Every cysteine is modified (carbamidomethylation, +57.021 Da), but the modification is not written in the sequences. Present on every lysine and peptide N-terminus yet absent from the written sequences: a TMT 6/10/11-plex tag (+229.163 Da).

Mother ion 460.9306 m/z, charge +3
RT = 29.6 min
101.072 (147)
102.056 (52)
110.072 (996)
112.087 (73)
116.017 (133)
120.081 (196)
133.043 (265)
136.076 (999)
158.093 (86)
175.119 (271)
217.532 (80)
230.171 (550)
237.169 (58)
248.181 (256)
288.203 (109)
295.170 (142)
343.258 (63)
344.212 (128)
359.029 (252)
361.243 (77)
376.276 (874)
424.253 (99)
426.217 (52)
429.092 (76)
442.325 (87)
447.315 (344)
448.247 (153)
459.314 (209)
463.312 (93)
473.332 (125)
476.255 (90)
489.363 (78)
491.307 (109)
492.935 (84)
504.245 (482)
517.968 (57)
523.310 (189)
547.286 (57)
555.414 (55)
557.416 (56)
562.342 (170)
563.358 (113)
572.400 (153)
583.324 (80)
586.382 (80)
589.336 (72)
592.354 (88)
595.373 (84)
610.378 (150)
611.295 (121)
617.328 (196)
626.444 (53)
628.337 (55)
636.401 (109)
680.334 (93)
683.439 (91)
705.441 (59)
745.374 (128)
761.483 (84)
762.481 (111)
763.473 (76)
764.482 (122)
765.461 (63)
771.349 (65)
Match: NCIQLM(ox)K (very high)
PTMs: oxidation on M6
Monoisotopic mass: 1379.7671 Da
Precursor error: +2.1 ppm
Share of listed intensity explained: 32%
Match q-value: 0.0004
Protein: Tripeptidyl-peptidase 2 (Tpp2, Q64560)
Position in protein: 1217-1223
Protein's organism: Rattus norvegicus
Residues the ladder does not order: none
Fragment annotation: y_1 376.276; y_2 523.310; y_3 636.401; b_1 344.212; b_2 504.245; b_3 617.328; y_2-CH4SO 459.314; y_3-CH4SO 572.400; a_2 476.255; a_3 589.336; Q immonium 101.072; C(cam) immonium 133.043; intact tag 230.171

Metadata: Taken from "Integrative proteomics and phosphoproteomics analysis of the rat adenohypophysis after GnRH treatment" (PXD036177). Derived from Rattus norvegicus. Proteins were subjected to digestion with trypsin. The mass spectrometer used was Q Exactive HF, with HCD as the fragmentation method.